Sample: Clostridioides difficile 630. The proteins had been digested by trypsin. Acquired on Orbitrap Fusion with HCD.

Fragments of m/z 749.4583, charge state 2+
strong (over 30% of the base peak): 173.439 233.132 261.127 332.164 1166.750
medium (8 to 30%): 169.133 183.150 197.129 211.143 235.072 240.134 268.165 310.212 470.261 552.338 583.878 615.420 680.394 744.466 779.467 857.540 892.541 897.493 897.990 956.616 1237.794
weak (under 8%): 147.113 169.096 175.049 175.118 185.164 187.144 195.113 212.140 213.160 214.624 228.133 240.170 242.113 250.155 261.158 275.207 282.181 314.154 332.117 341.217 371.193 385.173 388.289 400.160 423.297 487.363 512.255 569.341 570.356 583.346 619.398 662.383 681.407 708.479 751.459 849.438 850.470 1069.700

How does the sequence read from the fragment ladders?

Given a precursor m/z of 749.4583 and a charge of 2+, the neutral mass equals 1496.902 Da.

Start at 19.018 (water plus a proton) and follow the y series from the C-terminus:
y1 147.113: +128.095 = K
y2 275.207: +128.094 = K
y3 388.289: +113.082 = L/I
y4 487.363: +99.074 = V
y5 615.420: +128.057 = Q
y6 744.466: +129.046 = E
y7 857.540: +113.074 = L/I
y8 956.616: +99.076 = V
y9 1069.700: +113.084 = L/I
y10 1166.750: +97.050 = P
y11 1237.794: +71.044 = A
Gap from the last y ion to MH+: 260.12 = perhaps L/I + M(+15.99), or P + Y (order unknown)

Here is the b series, read from the N-terminus and starting from a proton (1.007):
b2 261.127: +260.120 = perhaps L/I + M(+15.99), or P + Y (order unknown)
b3 332.164: +71.037 = A

Putting the steps together: [gap 260.120]APLVLEQVLKK. This is not a full sequence. Each L may be isoleucine.

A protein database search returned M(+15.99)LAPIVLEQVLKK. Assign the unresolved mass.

260.120: M(+15.99)L, 260.119 by calculation
Its calculated mass is 1496.900 Da, and the precursor gives 1496.902.

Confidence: confident
Marked peaks: 147.113 (y1+); 169.096 (internal AP); 183.150 (internal PI-CO); 185.164 (internal IV-CO); 197.129 (b2-CH4SO+); 211.143 (internal PI); 213.160 (internal IV); 228.133 (internal QV); 233.132 (a2+); 261.127 (b2+); 268.165 (b3-CH4SO+); 275.207 (y2+); 282.181 (internal LAP); 310.212 (internal PIV); 314.154 (b3-H2O+); 332.164 (b3+); 341.217 (internal QVL); 371.193 (internal LEQ); 388.289 (y3+); 423.297 (internal PIVL); 470.261 (internal VLEQ); 487.363 (y4+); 552.338 (internal PIVLE); 583.878 (y10++); 615.420 (y5+); 619.398 (y11++); 680.394 (internal PIVLEQ); 744.466 (y6+); 857.540 (y7+); 956.616 (y8+); 1069.700 (y9+); 1166.750 (y10+); 1237.794 (y11+)